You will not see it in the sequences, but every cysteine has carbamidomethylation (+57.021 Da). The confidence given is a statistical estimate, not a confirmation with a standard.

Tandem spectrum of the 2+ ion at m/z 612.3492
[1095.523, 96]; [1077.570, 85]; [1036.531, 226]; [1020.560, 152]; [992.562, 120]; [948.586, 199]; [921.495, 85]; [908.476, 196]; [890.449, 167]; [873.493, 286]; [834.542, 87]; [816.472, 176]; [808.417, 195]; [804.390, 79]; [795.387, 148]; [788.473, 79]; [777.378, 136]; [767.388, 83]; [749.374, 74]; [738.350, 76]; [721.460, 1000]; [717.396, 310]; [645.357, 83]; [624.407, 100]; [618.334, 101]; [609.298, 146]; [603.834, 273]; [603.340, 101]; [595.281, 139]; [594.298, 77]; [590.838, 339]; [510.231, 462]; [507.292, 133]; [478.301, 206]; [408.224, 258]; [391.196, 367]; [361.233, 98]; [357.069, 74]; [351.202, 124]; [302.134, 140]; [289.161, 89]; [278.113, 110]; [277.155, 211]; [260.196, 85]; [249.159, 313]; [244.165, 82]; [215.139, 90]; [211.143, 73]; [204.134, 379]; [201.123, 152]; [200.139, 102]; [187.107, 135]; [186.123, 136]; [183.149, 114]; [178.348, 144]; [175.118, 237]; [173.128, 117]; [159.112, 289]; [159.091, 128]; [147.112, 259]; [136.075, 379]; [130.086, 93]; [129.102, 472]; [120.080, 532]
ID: (carb)-RFVTAVVGFGK
Chance of being right: 0.60
Neutral mass: 1222.684 Da
Matched peaks:
m/z 120.080: imm F
m/z 129.102: y1-H2O+
m/z 130.086: y1-NH3+
m/z 147.112: y1+
m/z 186.123: y2-H2O+
m/z 187.107: y2-NH3+
m/z 204.134: y2+
m/z 351.202: y3+
m/z 391.196: y4-NH3+
m/z 408.224: y4+
m/z 507.292: y5+
m/z 603.340: precursor-H2O++
m/z 603.834: precursor-NH3++
m/z 618.334: b5+
m/z 717.396: b6+
m/z 788.473: a7+
m/z 816.472: b7+
m/z 873.493: b8+
m/z 992.562: a9+
m/z 1020.560: b9+

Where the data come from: The sample material stems from Arabidopsis thaliana. Experimental condition: material: whole seedlings; time: 11 days old. Cleaved with trypsin. MS instrument: Orbitrap Fusion Lumos | fragmentation: HCD.